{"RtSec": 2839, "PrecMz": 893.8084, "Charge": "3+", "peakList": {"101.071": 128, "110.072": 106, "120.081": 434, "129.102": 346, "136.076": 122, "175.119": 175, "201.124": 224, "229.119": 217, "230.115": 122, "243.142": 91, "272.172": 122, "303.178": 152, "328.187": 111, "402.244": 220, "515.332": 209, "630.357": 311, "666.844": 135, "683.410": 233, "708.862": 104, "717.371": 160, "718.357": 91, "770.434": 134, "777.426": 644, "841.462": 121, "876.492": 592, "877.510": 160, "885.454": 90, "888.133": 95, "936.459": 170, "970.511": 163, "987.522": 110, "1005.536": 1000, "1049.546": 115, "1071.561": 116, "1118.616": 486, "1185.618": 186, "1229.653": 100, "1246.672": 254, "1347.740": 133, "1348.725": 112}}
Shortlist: {"DLVNKISAETNFTQIEVFDIVQR": "99%"}
Modified residues: none | Theoretical neutral mass: 2678.3915 Da | Error: +4.4 ppm | Backbone bonds with an ion: 19 of 22 | Source protein: Histone family protein DNA-binding protein (Amuc_0281, B2UMR7) | Location: 9-31 | Organism: Akkermansia muciniphila | Neutral mass: 2678.403 Da | Order taken from the database: D1-L2, N4-I6
Annotation: y8 = 1005.54, y6 = 777.43, y7 = 876.49, y9 = 1118.62, Imm-F = 120.08, y5 = 630.36, y10 = 1246.67, b6 = 683.41, a2 = 201.12, y3 = 402.24, b2 = 229.12, y4 = 515.33, b11 = 1185.62, y1 = 175.12, b9 = 970.51, b13(2+) = 717.37, y2 = 303.18, b12(2+) = 666.84, b7 = 770.43, y11 = 1347.74, Imm-Q = 101.07, int TQ = 230.12, b8 = 841.46, b10 = 1071.56, b3 = 328.19, y8-H2O = 987.52, b13-NH3(2+) = 708.86, y10-NH3 = 1229.65, parent-NH3(3+) = 888.13

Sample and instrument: Taxonomy: Akkermansia muciniphila ATCC BAA-835. Sample conditions: strain: MucT (ATCC BAA-835); material: cells; medium: basal medium; treatment: vehicle control; time: 21 h. The proteins had been digested by trypsin. MS2 spectra: HCD, acquired on Orbitrap Exploris 480.